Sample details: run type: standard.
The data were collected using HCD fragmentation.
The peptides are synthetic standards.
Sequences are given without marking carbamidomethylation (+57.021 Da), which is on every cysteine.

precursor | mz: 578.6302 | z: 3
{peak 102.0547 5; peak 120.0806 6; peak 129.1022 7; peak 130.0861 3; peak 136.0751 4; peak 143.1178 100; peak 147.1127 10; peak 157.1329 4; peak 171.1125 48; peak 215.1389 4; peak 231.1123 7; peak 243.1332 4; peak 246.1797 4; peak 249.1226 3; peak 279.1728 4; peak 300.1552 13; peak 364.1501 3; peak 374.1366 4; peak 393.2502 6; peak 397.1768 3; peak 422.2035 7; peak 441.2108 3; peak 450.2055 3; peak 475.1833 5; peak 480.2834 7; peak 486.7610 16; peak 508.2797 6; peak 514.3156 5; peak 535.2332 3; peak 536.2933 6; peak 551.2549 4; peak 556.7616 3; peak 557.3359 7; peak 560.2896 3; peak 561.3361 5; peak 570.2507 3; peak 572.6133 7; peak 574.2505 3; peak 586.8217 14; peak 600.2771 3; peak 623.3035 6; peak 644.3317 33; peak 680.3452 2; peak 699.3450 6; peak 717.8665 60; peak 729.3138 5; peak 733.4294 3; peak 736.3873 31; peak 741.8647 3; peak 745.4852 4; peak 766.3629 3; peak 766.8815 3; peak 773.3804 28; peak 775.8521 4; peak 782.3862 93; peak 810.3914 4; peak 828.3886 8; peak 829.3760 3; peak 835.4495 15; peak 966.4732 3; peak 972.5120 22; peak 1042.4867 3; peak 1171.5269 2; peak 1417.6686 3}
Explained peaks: 147.1127 (y_1 +K), 246.1797 (y_2 +V), 393.2502 (y_3 +F), 508.2797 (y_4 +D), 623.3035 (y_5 +D), 736.3873 (y_6 +L), 835.4495 (y_7 +V), 972.5120 (y_8 +H), 486.7610 (y_8^2+), 536.2933 (y_9^2+ +V), 586.8217 (y_10^2+ +T), 644.3317 (y_11^2+ +D), 717.8665 (y_12^2+ +F), 782.3862 (y_13^2+ +E), 171.1125 (b_2 +GL), 300.1552 (b_3 +E), 129.1022 (y_1-18), 130.0861 (y_1-17), 773.3804 (y_13-18^2+), 441.2108 (b_8-18^2+), 143.1178 (a_2), 215.1389 (int LE-28), 243.1332 (int LE), 364.1501 (int FDT), 102.0547 (immonium E), 120.0806 (immonium F)
ID: GLEFDTVHVLDDFVK - 0.99
Theoretical neutral mass: 1732.8672 Da
Precursor mass error: +0.9 ppm
Intensity explained: 78%
Backbone bonds with an ion: 13 of 14
Neutral mass: 1732.869 Da